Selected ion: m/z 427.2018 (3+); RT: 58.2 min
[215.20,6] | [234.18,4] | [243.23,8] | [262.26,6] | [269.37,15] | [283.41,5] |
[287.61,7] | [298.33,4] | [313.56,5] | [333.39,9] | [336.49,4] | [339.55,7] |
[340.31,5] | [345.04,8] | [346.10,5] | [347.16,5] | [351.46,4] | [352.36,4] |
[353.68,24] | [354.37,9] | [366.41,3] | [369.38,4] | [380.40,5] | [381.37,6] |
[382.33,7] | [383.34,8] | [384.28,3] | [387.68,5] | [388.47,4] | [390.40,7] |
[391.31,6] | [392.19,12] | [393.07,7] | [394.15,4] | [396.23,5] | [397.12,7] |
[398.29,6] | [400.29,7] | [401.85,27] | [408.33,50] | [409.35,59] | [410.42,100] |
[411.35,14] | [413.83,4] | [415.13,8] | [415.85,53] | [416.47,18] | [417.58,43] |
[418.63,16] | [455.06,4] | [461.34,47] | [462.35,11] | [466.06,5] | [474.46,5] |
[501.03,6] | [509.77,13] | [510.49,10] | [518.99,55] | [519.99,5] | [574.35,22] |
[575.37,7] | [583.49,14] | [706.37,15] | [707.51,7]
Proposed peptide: NFSDNQLQEGK
ID confidence: 99%
Molecular formula: C53H82N16O21
Calculated monoisotopic mass: 1278.5840 Da
Explained intensity: 32%
Cleavages seen: 5 of 10
Protein: Transgelin-2 (TAGLN2, P37802)
Location: 161-171
Organism: Homo sapiens
Order taken from the database: S3-Q6, E9-K11
Marked peaks:
[215.20,6] [none] | [234.18,4] [a2] | [243.23,8] [none] | [262.26,6] [b2] | [269.37,15] [none] | [283.41,5] [none] |
[287.61,7] [none] | [298.33,4] [none] | [313.56,5] [none] | [333.39,9] [y3] | [336.49,4] [none] | [339.55,7] [none] |
[340.31,5] [none] | [345.04,8] [none] | [346.10,5] [none] | [347.16,5] [none] | [351.46,4] [none] | [352.36,4] [none] |
[353.68,24] [b6++] | [354.37,9] [none] | [366.41,3] [none] | [369.38,4] [none] | [380.40,5] [none] | [381.37,6] [none] |
[382.33,7] [none] | [383.34,8] [none] | [384.28,3] [none] | [387.68,5] [none] | [388.47,4] [none] | [390.40,7] [none] |
[391.31,6] [none] | [392.19,12] [none] | [393.07,7] [none] | [394.15,4] [none] | [396.23,5] [none] | [397.12,7] [none] |
[398.29,6] [none] | [400.29,7] [none] | [401.85,27] [none] | [408.33,50] [none] | [409.35,59] [none] | [410.42,100] [b7++] |
[411.35,14] [none] | [413.83,4] [none] | [415.13,8] [none] | [415.85,53] [none] | [416.47,18] [none] | [417.58,43] [none] |
[418.63,16] [none] | [455.06,4] [none] | [461.34,47] [y4] | [462.35,11] [y4 iso1] | [466.06,5] [none] | [474.46,5] [none] |
[501.03,6] [none] | [509.77,13] [y9++] | [510.49,10] [none] | [518.99,55] [none] | [519.99,5] [none] | [574.35,22] [y5] |
[575.37,7] [y5 iso1] | [583.49,14] [y10++] | [706.37,15] [b6] | [707.51,7] [b6 iso1]

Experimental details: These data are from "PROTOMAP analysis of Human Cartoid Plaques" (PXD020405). Sample: Homo sapiens. The study compares the proteome of ruptured (ulcerated) regions of human carotid atherosclerotic plaques with stable plaque tissue from the same specimens, using the PROTOMAP approach. Sample conditions: material: carotid atherosclerotic plaque tissue; clinical group: carotid atherosclerosis; method: SDS-PAGE in-gel tryptic digest, label-free LC-MS/MS; fraction: gel band 20. Digested with trypsin. Precursor fragmentation: CID. The fragment scans are low resolution (about ±0.5 m/z).